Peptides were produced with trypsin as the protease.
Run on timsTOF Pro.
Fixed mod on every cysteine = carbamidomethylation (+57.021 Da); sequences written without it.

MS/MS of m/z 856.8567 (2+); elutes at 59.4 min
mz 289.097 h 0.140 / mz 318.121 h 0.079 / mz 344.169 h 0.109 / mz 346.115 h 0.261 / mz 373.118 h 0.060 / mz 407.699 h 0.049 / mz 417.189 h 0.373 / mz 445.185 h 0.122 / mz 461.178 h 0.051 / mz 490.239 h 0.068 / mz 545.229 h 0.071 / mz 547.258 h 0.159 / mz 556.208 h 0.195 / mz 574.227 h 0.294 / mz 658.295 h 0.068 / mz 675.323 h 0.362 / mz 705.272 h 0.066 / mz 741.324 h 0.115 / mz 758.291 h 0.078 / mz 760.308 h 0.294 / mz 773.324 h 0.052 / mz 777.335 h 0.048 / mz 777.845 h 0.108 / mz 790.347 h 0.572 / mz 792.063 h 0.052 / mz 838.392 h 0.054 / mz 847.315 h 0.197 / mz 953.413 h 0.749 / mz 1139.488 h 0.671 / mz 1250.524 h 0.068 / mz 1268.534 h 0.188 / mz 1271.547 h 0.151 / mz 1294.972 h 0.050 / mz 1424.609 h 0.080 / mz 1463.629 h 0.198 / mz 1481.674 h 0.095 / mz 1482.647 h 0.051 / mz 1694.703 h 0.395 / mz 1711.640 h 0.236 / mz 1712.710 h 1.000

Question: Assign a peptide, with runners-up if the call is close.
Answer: CAGGVEWYDQGEWR [99%]

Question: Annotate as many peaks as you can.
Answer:
b3: 289.097
a4: 318.121
y2-NH3: 344.169
b4: 346.115
a5: 417.189
b5: 445.185
y3: 490.239
y4: 547.258
b6-H2O: 556.208
b6: 574.227
y5-NH3: 658.295
y5: 675.323
y12++: 741.324
b7: 760.308
y6-NH3: 773.324
y6: 790.347
y7: 953.413
y8: 1139.488
y9-H2O: 1250.524
y9: 1268.534
y11: 1424.609
y12-H2O: 1463.629
precursor: 1712.710

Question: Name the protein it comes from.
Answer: SRCR domain-containing protein (A0A8C7TU31, Oncorhynchus mykiss), residues 355 to 368 (other genes whose proteins hold it: 53).

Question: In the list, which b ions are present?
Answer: b3, b4, b5, b6 and b7.

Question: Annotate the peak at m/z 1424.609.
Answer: At m/z 1424.609: y11, corresponding to the last 11 residues (GVEWYDQGEWR), charge 1+.